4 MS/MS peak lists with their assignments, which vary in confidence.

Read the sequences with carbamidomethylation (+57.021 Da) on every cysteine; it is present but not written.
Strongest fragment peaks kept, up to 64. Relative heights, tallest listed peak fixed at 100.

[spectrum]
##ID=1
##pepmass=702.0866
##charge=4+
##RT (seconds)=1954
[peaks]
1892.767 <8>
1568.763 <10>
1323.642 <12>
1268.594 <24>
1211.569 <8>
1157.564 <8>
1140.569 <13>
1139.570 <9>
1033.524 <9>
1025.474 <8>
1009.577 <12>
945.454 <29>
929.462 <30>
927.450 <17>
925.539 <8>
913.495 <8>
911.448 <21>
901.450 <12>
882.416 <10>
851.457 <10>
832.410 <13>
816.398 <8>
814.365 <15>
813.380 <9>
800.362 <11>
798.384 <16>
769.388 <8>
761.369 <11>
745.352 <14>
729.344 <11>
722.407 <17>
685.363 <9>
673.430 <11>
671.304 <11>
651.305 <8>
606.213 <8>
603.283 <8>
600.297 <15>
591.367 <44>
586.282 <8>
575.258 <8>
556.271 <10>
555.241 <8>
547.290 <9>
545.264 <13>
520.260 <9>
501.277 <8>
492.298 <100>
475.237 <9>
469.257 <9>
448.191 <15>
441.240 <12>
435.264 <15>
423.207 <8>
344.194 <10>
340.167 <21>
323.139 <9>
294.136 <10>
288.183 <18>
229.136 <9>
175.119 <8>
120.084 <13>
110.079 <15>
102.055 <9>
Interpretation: M[Oxidation]FLHAESLPNQPTLEDDEMVGFIR [moderate, 80%] / MFLH[Oxidation]AESLPNQPTLEDDEMVGFIR [very weak, 10%] / MFLHAESLPNQP[Oxidation]TLEDDEMVGFIR [very weak, 5%] / MFLHAESLP[Oxidation]NQPTLEDDEMVGFIR [very weak, 5%]
Same sequence; the site is what is uncertain.
Organism: Flavobacterium johnsoniae
Labelled peaks, taking the likeliest candidate: 492.298 [y4+] | 591.367 [y5+] | 945.454 [b8+] | 340.167 [int. PNQ] | 911.448 [b16-H2O++] | 927.450 [b8-H2O+] | 722.407 [y6+] | 798.384 [b14++] | 814.365 [b7-H2O+] | 435.264 [y3+] | 600.297 [y21++++] | 745.352 [b6+] | 120.084 [immonium F] | 545.264 [b4+] | 441.240 [int. PTLE] | 1323.642 [y11+] | 671.304 [int. PTLEDD] | 761.369 [y13++] | 344.194 [b3-CH4SO+] | 556.271 [int. PTLED] | 851.457 [y7+] | 882.416 [y15++] | 475.237 [y8-NH3++] | 102.055 [immonium E] | 469.257 [int. FLHA] | 1139.570 [b10-NH3+] | 175.119 [y1+] | 816.398 [y14-H2O++] | 1157.564 [b20++]

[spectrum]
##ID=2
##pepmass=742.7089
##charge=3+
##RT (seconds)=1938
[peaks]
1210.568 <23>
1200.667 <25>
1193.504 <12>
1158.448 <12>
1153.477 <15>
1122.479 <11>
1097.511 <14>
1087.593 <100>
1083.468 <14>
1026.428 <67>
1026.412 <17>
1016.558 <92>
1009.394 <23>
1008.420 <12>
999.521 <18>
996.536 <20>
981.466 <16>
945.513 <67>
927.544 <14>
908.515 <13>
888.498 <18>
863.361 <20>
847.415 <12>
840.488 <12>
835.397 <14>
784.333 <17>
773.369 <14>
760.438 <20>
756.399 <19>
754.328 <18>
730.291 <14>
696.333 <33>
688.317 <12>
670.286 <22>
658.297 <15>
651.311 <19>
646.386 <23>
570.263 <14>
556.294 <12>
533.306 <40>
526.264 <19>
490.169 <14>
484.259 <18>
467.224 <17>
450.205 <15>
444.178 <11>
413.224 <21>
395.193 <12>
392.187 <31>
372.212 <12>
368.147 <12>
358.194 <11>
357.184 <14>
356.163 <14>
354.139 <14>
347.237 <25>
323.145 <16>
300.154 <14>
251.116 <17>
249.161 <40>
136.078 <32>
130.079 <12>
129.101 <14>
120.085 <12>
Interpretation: YLDYDNNQLAAGQNIWSLK [very strong, 99%]
Modified residues: none
Elemental formula: C100H148N26O32
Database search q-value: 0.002
Organism: Flavobacterium johnsoniae
Labelled peaks: 1087.593 [y10+] | 1016.558 [y9+] | 945.513 [y8+] | 533.306 [y4+] | 249.161 [a2+] | 136.078 [immonium Y] | 392.187 [b3+] | 347.237 [y3+] | 1200.667 [y11+] | 646.386 [y5+] | 1009.394 [b8-NH3+] | 1210.568 [b10+] | 670.286 [b5+] | 760.438 [y6+] | 888.498 [y7+] | 999.521 [y9-NH3+] | 1026.412 [b8+] | 784.333 [b6+] | 129.101 [y1-H2O+] | 1193.504 [b10-NH3+] | 372.212 [y6-NH3++] | 1008.420 [b8-H2O+] | 1122.479 [b9-NH3+]

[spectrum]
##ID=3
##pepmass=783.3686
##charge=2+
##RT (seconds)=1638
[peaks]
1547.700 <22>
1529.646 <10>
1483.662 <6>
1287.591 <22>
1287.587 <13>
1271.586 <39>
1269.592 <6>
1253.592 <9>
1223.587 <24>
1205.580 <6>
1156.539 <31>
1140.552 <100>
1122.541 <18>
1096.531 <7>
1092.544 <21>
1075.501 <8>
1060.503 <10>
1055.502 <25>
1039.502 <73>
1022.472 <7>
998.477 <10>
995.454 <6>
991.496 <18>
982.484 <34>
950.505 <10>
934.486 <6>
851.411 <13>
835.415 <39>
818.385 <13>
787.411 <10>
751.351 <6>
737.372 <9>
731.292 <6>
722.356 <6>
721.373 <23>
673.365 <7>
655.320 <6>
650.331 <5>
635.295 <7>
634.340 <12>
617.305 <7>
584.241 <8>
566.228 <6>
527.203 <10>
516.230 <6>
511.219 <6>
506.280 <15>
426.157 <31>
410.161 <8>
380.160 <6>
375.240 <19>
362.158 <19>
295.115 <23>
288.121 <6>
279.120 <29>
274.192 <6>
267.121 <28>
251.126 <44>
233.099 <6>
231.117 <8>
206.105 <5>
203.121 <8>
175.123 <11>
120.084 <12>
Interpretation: M[Oxidation]FMTGFNSQMTVR [weak, 55%] / MFM[Oxidation]TGFNSQMTVR [weak, 45%]
Same sequence; the site is what is uncertain.
Organism: Flavobacterium johnsoniae
Labelled peaks, taking the likeliest candidate: 1140.552 [y10+] | 1039.502 [y9+] | 251.126 [int. FM-CO] | 1271.586 [y11+] | 835.415 [y7+] | 982.484 [y8+] | 426.157 [b3+] | 279.120 [int. FM] | 267.121 [a2+] | 295.115 [b2+] | 721.373 [y6+] | 375.240 [y3+] | 362.158 [b3-CH4SO+] | 1122.541 [y10-H2O+] | 506.280 [y4+] | 818.385 [y7-NH3+] | 634.340 [y5+] | 120.084 [immonium F] | 175.123 [y1+] | 527.203 [b4+] | 1253.592 [y11-H2O+] | 231.117 [b2-CH4SO+] | 584.241 [b5+] | 1022.472 [y9-NH3+] | 617.305 [y5-NH3+] | 731.292 [b6+] | 751.351 [parent-CH4SO++] | 566.228 [b5-H2O+] | 274.192 [y2+] | 233.099 [int. MT]

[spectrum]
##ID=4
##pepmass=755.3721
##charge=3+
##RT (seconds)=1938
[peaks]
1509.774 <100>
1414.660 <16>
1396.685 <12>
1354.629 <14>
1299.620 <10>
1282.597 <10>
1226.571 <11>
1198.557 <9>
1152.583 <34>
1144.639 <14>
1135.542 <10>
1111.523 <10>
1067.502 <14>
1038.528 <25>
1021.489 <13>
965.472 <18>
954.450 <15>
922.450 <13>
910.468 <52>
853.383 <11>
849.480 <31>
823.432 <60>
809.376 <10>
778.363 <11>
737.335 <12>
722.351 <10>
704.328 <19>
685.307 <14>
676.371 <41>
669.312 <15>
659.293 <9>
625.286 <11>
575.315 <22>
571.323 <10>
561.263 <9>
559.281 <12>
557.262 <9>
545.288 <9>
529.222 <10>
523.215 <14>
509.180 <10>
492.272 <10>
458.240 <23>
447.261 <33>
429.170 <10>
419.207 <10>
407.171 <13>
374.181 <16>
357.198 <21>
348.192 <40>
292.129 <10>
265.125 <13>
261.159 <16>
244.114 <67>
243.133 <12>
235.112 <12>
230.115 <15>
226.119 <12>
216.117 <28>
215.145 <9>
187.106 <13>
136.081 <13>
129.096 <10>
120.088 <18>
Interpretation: GWLTTYQDFNQSFTQVSNK [very strong, 99%]
Modified residues: none
Elemental formula: C102H146N26O33
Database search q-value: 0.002
Organism: Flavobacterium johnsoniae
Labelled peaks: 244.114 [b2+] | 823.432 [y7+] | 910.468 [y8+] | 676.371 [y6+] | 348.192 [y3+] | 1152.583 [y10+] | 447.261 [y4+] | 216.117 [a2+] | 1038.528 [y9+] | 458.240 [b4+] | 575.315 [y5+] | 357.198 [b3+] | 704.328 [b6-H2O+] | 965.472 [b8+] | 261.159 [y2+] | 1414.660 [y12+] | 230.115 [int. TQ] | 954.450 [y16++] | 1354.629 [b11+] | 265.125 [int. TY] | 187.106 [int. VS] | 1021.489 [y9-NH3+] | 235.112 [int. SF] | 559.281 [b5+] | 1396.685 [y12-H2O+] | 1226.571 [b10+] | 853.383 [y14++] | 292.129 [int. YQ] | 722.351 [b6+] | 1282.597 [y11-NH3+] | 1299.620 [y11+] | 1135.542 [y10-NH3+] | 1198.557 [a10+] | 215.145 [int. LT]

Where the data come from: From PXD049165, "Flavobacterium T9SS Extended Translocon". In terms of species, the sample is from Flavobacterium johnsoniae UW101. Conditions of this sample: strain: UW101. Proteins were proteolysed with trypsin. Mass spectrometer used: TripleTOF 5600.